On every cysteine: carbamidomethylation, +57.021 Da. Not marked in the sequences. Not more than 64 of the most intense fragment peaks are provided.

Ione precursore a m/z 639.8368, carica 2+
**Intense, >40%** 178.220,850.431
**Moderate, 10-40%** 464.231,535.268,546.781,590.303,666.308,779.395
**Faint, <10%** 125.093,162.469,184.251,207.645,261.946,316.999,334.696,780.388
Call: VSK(gg)ALMASMAR (confidence 0.99)
PTMs: a diglycine remnant of ubiquitin on K3 | Chemical formula: C52H95N17O16S2 | Calculated monoisotopic mass: 1277.6584 Da | Precursor error: +0.5 ppm | Explained intensity: 50% | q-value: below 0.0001 | Source protein: Melanoma-associated antigen D2 (MAGED2, Q9UNF1) | Protein's organism: Homo sapiens | Order taken from the database: S2-K3, S8-R11
What each peak is:
- 464.23: y(4)+
- 535.27: y(5)+
- 590.30: y(10)++
- 666.31: y(6)+
- 779.40: y(7)+
- 850.43: y(8)+

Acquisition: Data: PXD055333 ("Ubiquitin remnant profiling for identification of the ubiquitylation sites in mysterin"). The analysed material came from Homo sapiens. Sample conditions: strain: HEK293T; material: cells; extract: K-ε-GG ubiquitin remnant peptide enrichment. enzyme=trypsin. Peptides were fragmented with HCD and the spectra were recorded on Orbitrap Fusion Lumos.